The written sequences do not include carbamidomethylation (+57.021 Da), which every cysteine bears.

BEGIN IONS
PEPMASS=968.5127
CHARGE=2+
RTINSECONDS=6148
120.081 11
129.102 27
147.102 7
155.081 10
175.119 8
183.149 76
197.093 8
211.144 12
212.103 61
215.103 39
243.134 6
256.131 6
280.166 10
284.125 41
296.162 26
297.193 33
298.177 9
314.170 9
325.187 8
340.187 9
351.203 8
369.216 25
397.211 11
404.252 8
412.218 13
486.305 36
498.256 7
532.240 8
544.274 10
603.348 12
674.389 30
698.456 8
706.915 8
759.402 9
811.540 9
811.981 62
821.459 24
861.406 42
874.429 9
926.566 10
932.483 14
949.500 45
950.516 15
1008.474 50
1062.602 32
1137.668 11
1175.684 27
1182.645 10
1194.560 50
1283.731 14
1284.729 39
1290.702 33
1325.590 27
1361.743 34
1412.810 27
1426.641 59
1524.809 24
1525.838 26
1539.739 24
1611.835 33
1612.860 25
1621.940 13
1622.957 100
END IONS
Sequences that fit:
1) GGPISYADLIQFAAQSAVK 0.99
Calculated mass: 1935.0102 Da; Error: +0.3 ppm; Explained intensity: 33%; Cleavages seen: 12 of 18; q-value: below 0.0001; Precursor neutral mass: 1935.011 Da; Order not shown by the fragments: G1-P3, A14-Q15, S16-K19
Ions assigned: 120.081 F immonium, 129.102 y1-H2O, 212.103 b3, 280.166 int. PIS-H2O, 297.193 a4, 298.177 int. PIS, 325.187 b4, 404.252 y4, 412.218 b5, 603.348 y6, 674.389 y7, 821.459 y8, 874.429 b9, 932.483 y9-NH3, 949.500 y9, 1062.602 y10, 1175.684 y11, 1290.702 y12, 1361.743 y13, 1524.809 y14, 1611.835 y15
Looks chimeric with: GPELLTMWFGESEANVR [z=2] - 155.081 b2, 175.119 y1, 284.125 b3, 397.211 b4, 861.406 y8, 1008.474 y9, 1194.560 y10, 1325.590 y11, 1426.641 y12

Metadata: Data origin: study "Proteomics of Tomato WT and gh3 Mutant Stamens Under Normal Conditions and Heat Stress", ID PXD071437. This one is from Solanum lycopersicum. Sample details: strain: Micro-Tom; material: stamens from 10 mm floral buds. Proteins were subjected to digestion with trypsin. Acquisition instrument: Q Exactive.